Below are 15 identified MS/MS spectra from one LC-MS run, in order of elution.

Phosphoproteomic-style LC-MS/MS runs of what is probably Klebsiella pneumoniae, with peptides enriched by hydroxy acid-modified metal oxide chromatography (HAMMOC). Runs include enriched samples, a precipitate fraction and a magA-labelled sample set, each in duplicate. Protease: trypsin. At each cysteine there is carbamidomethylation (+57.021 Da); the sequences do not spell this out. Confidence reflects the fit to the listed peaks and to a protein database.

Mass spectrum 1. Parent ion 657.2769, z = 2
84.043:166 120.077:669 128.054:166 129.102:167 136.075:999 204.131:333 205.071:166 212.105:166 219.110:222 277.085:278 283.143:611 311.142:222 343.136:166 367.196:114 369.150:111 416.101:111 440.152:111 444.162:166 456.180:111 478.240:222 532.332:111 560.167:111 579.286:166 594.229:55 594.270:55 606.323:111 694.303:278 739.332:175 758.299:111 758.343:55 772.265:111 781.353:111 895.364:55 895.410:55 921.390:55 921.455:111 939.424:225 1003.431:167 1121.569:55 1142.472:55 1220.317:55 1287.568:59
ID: YFGTSDM[Oxidation]EYGK (90%)
Assigned peaks:
mz,ion
84.043,immonium E-18
129.102,y(1)-18
136.075,immonium Y
204.131,y(2)
283.143,a(2)
311.142,b(2)
367.196,y(3)
440.152,int(M[Oxidation]EY)
478.240,y(4)-18
694.303,y(6)-64
758.299,y(6)
1003.431,y(9)

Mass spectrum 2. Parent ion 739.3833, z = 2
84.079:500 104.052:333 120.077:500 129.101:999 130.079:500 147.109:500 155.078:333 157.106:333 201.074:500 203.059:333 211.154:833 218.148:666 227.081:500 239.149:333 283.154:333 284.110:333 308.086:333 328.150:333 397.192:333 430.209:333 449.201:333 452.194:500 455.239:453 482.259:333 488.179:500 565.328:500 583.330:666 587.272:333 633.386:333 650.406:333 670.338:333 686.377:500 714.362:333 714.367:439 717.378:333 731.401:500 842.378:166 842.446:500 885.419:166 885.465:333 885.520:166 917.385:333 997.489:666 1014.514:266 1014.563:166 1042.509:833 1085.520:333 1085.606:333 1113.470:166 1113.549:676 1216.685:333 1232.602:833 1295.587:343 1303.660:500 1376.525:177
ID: RVPETMQAEAFAK (99%)
Assigned peaks:
mz,ion
84.079,immonium K-17
104.052,immonium M
129.101,y(1)-18
147.109,y(1)
218.148,y(2)
239.149,b(2)-17
328.150,int(PET)
482.259,b(4)
565.328,b(5)-18
583.330,b(5)
686.377,a(6)
714.362,b(6)
842.446,b(7)
1014.514,a(9)
1042.509,b(9)
1113.549,b(10)
1303.660,y(12)-18

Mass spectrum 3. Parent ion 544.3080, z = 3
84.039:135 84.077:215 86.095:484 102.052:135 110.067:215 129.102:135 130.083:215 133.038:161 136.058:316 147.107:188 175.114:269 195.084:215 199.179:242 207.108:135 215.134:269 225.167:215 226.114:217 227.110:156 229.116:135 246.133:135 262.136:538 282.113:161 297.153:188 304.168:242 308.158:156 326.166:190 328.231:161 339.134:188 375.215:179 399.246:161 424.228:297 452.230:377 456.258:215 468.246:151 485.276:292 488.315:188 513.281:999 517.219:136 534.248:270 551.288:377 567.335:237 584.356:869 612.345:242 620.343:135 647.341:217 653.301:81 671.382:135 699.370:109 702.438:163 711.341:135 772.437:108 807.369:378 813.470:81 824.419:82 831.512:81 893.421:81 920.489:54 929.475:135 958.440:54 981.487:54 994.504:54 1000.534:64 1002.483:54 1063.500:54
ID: RIEGGVSTETLLIDK (99%)
Assigned peaks:
mz,ion
86.095,immonium L/I
129.102,y(1)-18
130.083,y(1)-17
147.107,y(1)
229.116,int(ID)
262.136,y(2)
375.215,y(3)
399.246,b(3)
456.258,b(4)
485.276,a(5)
488.315,y(4)
513.281,b(5)
551.288,y(10)-17^2
584.356,y(5)-17
612.345,b(6)
620.343,b(12)-17^2
671.382,a(7)
699.370,b(7)
702.438,y(6)
813.470,y(7)-18
831.512,y(7)
929.475,b(9)

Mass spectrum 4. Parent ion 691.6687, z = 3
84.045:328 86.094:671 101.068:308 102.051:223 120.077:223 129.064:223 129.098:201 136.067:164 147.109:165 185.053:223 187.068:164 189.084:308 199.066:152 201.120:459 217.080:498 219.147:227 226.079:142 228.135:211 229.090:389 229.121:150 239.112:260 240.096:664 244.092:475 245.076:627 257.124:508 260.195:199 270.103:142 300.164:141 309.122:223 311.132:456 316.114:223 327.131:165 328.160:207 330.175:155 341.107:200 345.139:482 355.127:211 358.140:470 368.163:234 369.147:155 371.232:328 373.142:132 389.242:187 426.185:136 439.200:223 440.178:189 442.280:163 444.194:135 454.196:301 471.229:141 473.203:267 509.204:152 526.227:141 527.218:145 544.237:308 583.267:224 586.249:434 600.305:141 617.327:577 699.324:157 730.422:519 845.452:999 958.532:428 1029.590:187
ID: SEQQAQGADEAIDLNNELK (99%)
Assigned peaks:
mz,ion
84.045,immonium E-18
86.094,immonium L/I
147.109,y(1)
189.084,a(2)
199.066,b(2)-18
217.080,b(2)
244.092,int(GAD)
257.124,int(AQG)
260.195,y(2)
300.164,y(5)-18^2
316.114,int(ADE)
327.131,b(3)-18
328.160,int(QQA)
345.139,b(3)
358.140,int(NNE)
371.232,y(3)-18
373.142,int(GADE)
389.242,y(3)
471.229,int(LNNE)
473.203,b(4)
526.227,b(5)-18
527.218,b(5)-17
544.237,b(5)
600.305,y(5)-17
617.327,y(5)
730.422,y(6)
845.452,y(7)
958.532,y(8)
1029.590,y(9)

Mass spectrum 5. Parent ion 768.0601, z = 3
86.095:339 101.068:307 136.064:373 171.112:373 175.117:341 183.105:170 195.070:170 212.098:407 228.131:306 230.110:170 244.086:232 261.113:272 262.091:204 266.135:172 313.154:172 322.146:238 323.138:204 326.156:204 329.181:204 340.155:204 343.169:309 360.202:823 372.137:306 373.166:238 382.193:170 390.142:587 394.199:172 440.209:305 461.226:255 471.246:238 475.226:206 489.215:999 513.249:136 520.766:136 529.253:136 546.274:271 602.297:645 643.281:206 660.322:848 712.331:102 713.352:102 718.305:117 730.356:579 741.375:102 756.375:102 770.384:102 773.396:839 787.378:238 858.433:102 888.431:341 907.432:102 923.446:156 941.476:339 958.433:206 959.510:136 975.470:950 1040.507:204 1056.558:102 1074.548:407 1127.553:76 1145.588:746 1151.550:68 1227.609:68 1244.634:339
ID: CTQVLQGATVVAVSDINADNAR (99%)
Assigned peaks:
mz,ion
86.095,immonium L/I
171.112,int(VA)
175.117,y(1)
244.086,b(2)-18
262.091,b(2)
322.146,y(6)-17^2
329.181,int(TQV)
343.169,y(3)-17
360.202,y(3)
372.137,b(3)-18
390.142,b(3)
461.226,a(4)
475.226,y(4)
489.215,b(4)
529.253,y(5)-17
546.274,y(5)
602.297,b(5)
643.281,y(6)-17
660.322,y(6)
712.331,b(6)-18
713.352,b(6)-17
730.356,b(6)
756.375,y(7)-17
770.384,b(7)-17
773.396,y(7)
787.378,b(7)
858.433,b(8)
888.431,y(8)
941.476,b(9)-18
958.433,y(9)-17
975.470,y(9)
1040.507,b(10)-18
1056.558,y(10)-18
1074.548,y(10)
1127.553,y(11)-18
1145.588,y(11)
1227.609,y(12)-17
1244.634,y(12)

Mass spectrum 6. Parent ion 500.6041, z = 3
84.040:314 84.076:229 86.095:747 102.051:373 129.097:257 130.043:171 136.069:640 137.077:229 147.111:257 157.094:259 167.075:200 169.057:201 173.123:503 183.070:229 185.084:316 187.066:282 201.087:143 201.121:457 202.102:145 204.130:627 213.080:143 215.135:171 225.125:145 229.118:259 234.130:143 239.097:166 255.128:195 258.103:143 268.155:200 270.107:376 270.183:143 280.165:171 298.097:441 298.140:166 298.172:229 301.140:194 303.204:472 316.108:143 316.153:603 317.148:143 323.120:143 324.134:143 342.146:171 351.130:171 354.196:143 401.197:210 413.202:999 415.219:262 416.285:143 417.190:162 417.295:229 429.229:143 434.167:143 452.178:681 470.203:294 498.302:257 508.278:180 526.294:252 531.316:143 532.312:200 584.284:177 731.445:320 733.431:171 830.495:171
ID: EGEATLAPSLDLVGK (99%)
Assigned peaks:
mz,ion
86.095,immonium L/I
102.051,a(1)
147.111,y(1)
169.057,b(2)-18
187.066,b(2)
204.130,y(2)
258.103,int(GEA)
270.183,int(LVG)
280.165,int(PSL-18)
298.097,b(3)-18
298.140,int(SLD-18)
298.172,int(PSL)
303.204,y(3)
316.108,b(3)
316.153,int(SLD)
413.202,int(PSLD)
415.219,int(EATL)
416.285,y(4)
429.229,int(SLDL)
470.203,b(5)-18
498.302,y(10)-17^2
531.316,y(5)
731.445,y(7)

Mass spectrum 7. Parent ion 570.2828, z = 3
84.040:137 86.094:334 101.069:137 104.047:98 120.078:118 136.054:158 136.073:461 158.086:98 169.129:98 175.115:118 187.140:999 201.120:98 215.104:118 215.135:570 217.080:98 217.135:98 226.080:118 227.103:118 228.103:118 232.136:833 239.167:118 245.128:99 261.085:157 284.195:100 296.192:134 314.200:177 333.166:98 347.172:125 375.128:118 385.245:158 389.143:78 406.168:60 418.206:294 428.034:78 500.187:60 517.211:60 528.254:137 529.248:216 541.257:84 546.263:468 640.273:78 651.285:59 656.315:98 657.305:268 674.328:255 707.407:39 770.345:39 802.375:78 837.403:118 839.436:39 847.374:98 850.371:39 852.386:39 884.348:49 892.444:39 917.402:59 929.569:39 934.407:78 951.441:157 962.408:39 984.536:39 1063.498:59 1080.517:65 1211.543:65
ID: TLVALMENYQQADGR (99%)
Assigned peaks:
mz,ion
86.094,immonium L/I
101.069,immonium Q
136.073,immonium Y
175.115,y(1)
187.140,a(2)
215.135,b(2)
217.135,int(LM-28)
232.136,y(2)
245.128,int(LM)
284.195,int(LVA)
296.192,b(3)-18
314.200,b(3)
347.172,y(3)
375.128,int(MEN)
385.245,b(4)
406.168,int(NYQ)
418.206,y(4)
528.254,y(5)-18
529.248,y(5)-17
546.263,y(5)
656.315,y(6)-18
657.305,y(6)-17
674.328,y(6)
837.403,y(7)
934.407,y(8)-17
951.441,y(8)
1211.543,y(10)

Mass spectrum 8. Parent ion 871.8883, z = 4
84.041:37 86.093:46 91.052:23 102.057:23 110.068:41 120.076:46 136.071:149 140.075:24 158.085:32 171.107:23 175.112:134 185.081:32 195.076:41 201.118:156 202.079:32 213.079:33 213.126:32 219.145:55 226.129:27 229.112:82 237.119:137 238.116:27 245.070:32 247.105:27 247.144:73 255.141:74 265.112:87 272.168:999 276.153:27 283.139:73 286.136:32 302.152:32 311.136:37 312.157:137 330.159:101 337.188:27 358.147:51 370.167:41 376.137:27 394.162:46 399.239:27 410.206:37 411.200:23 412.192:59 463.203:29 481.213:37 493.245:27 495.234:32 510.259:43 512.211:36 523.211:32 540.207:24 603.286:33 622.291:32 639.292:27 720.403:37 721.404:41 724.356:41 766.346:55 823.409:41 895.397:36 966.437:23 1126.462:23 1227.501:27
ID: VETYFVALDETGHVM[Oxidation]NSGYQTCAEYDTDPR (90%)
Assigned peaks:
mz,ion
102.057,immonium E
201.118,a(2)
229.112,b(2)
247.144,int(FV)
255.141,y(2)-17
272.168,y(2)
302.152,y(5)^2
312.157,b(3)-18
330.159,b(3)
370.167,y(3)-17
394.162,int(ETY)
410.206,int(YFV)
412.192,int(TYF)
493.245,b(4)
603.286,y(5)
622.291,b(5)-18
766.346,y(6)
895.397,y(7)
966.437,y(8)
1126.462,y(9)
1227.501,y(10)

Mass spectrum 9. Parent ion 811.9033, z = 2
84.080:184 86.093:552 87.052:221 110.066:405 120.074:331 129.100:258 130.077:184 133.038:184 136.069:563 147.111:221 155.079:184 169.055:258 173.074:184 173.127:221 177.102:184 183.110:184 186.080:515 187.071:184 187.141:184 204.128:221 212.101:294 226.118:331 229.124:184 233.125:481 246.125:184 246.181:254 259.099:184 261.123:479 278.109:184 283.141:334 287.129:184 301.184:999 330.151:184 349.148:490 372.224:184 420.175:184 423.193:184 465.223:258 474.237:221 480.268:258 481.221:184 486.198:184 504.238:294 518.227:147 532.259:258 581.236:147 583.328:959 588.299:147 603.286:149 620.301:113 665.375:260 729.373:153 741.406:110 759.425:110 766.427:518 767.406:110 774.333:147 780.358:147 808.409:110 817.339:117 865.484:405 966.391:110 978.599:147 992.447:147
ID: DAPYFGFEIPNAPGK (90%)
Assigned peaks:
mz,ion
84.080,immonium K-17
86.093,immonium L/I
87.052,immonium N
129.100,y(1)-18
147.111,y(1)
169.055,b(2)-18
187.071,b(2)
204.128,y(2)
301.184,y(3)
372.224,y(4)
583.328,y(6)
808.409,y(8)-17

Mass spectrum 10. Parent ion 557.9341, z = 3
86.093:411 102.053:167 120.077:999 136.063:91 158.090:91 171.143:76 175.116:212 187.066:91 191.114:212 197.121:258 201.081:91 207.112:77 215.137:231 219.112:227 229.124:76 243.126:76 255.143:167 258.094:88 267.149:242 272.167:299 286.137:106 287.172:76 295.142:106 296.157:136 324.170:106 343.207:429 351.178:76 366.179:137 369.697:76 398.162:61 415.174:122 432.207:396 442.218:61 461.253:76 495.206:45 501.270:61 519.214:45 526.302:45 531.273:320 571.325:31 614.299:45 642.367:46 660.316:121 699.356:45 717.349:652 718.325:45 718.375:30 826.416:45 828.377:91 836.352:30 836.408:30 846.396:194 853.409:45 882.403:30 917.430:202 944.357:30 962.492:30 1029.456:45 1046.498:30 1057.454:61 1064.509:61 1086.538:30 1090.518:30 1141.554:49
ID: EIAFFFAEGEVCPR (99%)
Assigned peaks:
mz,ion
86.093,immonium L/I
102.053,a(1)
158.090,y(1)-17
175.116,y(1)
215.137,a(2)
219.112,int(AF)
229.124,int(EV)
243.126,b(2)
255.143,y(2)-17
258.094,int(CP)
267.149,int(FF-28)
272.167,y(2)
295.142,int(FF)
296.157,b(3)-18
366.179,int(AFF)
415.174,y(3)-17
432.207,y(3)
442.218,int(FFF)
461.253,b(4)
531.273,y(4)
660.316,y(5)
699.356,y(6)-18
717.349,y(6)
826.416,b(7)
828.377,y(7)-18
836.408,parent^2
846.396,y(7)
917.430,y(8)
1046.498,y(9)-18
1064.509,y(9)
1141.554,b(10)

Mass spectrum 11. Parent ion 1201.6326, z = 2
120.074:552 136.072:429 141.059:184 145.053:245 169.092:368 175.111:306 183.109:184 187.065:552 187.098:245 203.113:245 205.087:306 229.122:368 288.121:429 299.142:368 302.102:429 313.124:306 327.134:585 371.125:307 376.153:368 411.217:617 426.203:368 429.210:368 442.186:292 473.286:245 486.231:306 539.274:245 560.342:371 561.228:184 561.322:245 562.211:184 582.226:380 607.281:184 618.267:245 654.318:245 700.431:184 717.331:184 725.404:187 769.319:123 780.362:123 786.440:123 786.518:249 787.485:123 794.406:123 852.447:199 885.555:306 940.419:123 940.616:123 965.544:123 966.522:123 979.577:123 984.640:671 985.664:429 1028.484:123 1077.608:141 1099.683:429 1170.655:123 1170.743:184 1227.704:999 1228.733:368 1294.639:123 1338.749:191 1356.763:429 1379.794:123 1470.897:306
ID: GFSGEDATPALEGADVVLISAGVAR (90%)
Assigned peaks:
mz,ion
229.122,y(2)-17
288.121,int(DAT)
302.102,int(GED)
473.286,y(5)
786.518,y(8)
885.555,y(9)
984.640,y(10)
1028.484,b(11)-18
1099.683,y(11)
1170.655,y(12)
1227.704,y(13)
1338.749,y(14)-18
1356.763,y(14)

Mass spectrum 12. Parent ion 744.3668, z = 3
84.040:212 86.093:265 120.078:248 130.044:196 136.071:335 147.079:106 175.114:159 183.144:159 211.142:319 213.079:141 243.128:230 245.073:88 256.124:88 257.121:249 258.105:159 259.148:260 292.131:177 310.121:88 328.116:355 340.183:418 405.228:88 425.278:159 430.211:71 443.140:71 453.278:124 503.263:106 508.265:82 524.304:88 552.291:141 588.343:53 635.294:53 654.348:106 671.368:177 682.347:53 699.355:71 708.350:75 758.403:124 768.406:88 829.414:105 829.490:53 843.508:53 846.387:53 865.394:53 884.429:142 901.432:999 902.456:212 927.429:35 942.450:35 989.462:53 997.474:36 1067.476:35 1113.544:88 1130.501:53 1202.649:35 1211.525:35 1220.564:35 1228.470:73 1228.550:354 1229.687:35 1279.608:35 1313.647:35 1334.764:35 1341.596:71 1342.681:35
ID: RFTFFSDPDDLPLEIYQQ (90%)
Assigned peaks:
mz,ion
120.078,immonium F
147.079,y(1)
258.105,y(2)-17
328.116,int(DPD)
405.228,b(3)
443.140,int(DPDD)
453.278,int(LPLE)
524.304,a(4)
552.291,b(4)
671.368,a(5)
682.347,b(5)-17
699.355,b(5)
768.406,b(6)-18
884.429,b(7)-17
901.432,b(7)
1113.544,b(9)
1211.525,b(10)-17
1228.550,b(10)
1313.647,y(11)-17
1341.596,b(11)

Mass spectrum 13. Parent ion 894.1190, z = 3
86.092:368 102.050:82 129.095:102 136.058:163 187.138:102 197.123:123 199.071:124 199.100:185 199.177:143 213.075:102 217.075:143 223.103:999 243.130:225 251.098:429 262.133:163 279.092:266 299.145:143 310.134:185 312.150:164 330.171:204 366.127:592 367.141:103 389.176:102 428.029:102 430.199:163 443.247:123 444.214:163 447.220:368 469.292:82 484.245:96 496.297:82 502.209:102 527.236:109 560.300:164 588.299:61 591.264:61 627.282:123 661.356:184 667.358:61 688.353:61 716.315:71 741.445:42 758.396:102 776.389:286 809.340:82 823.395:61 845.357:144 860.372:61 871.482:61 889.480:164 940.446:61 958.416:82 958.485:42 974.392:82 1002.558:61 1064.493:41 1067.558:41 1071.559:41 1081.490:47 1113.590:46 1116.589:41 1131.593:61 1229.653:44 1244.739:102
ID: SYDLPETTSEAELLELIDTLNADK (90%)
Assigned peaks:
mz,ion
223.103,a(2)
243.130,int(EL)
251.098,b(2)
262.133,y(2)
330.171,int(IDT)
366.127,b(3)
430.199,y(4)-17
443.247,int(LIDT)
444.214,int(DTLN)
447.220,y(4)
560.300,y(5)
661.356,y(6)
758.396,y(7)-18
776.389,y(7)
871.482,y(8)-18
889.480,y(8)
1002.558,y(9)
1113.590,y(10)-18
1131.593,y(10)

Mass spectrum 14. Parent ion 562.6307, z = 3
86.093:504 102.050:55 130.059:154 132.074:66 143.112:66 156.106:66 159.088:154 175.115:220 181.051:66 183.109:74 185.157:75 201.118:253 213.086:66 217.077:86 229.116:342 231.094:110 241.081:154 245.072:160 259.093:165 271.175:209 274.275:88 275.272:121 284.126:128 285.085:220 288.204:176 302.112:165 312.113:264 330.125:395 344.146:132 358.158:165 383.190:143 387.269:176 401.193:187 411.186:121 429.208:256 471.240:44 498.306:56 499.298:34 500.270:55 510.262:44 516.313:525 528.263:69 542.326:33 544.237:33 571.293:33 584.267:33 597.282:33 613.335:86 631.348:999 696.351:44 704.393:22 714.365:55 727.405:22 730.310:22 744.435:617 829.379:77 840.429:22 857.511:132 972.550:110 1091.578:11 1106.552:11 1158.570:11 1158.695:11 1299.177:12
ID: EEAVVWDILDEVIR (99%)
Assigned peaks:
mz,ion
175.115,y(1)
229.116,int(DI)
231.094,a(2)
241.081,b(2)-18
259.093,b(2)
271.175,y(2)-17
288.204,y(2)
302.112,int(WD)
312.113,b(3)-18
330.125,b(3)
344.146,int(DEV)
358.158,int(LDE)
387.269,y(3)
411.186,b(4)-18
429.208,b(4)
471.240,int(ILDE)
498.306,y(4)-18
499.298,y(4)-17
500.270,a(5)
510.262,b(5)-18
516.313,y(4)
528.263,b(5)
571.293,y(9)-17^2
613.335,y(5)-18
631.348,y(5)
696.351,b(6)-18
714.365,b(6)
727.405,y(6)-17
744.435,y(6)
829.379,b(7)
857.511,y(7)
972.550,y(8)
1158.570,y(9)

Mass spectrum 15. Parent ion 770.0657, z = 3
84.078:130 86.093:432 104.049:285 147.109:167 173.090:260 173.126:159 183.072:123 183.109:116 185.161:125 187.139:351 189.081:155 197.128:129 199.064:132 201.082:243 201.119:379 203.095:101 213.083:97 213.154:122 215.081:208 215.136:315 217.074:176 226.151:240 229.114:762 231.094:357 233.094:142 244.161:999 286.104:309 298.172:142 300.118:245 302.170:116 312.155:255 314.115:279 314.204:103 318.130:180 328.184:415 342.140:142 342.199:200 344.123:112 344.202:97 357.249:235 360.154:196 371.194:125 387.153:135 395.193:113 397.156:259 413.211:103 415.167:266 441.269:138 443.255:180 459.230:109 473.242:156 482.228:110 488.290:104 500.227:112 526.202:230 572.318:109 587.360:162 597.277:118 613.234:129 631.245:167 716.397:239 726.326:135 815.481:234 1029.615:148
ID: EAMTESITSDTLTLVEVMLPK (90%)
Assigned peaks:
mz,ion
84.078,immonium K-17
147.109,y(1)
173.090,a(2)
183.072,b(2)-18
201.082,b(2)
226.151,y(2)-18
244.161,y(2)
300.118,int(TES-18)
302.170,int(SIT)
314.115,b(3)-18
314.204,int(TLV)
318.130,int(TES)
328.184,int(VEV)
342.199,int(LVE)
344.202,int(VML)
357.249,y(3)
360.154,int(EVM)
415.167,b(4)-18
441.269,int(LVEV)
443.255,int(TLVE)
459.230,int(VEVM)
473.242,int(EVML)
488.290,y(4)
587.360,y(5)
631.245,b(6)-18
716.397,y(6)
815.481,y(7)
1029.615,y(9)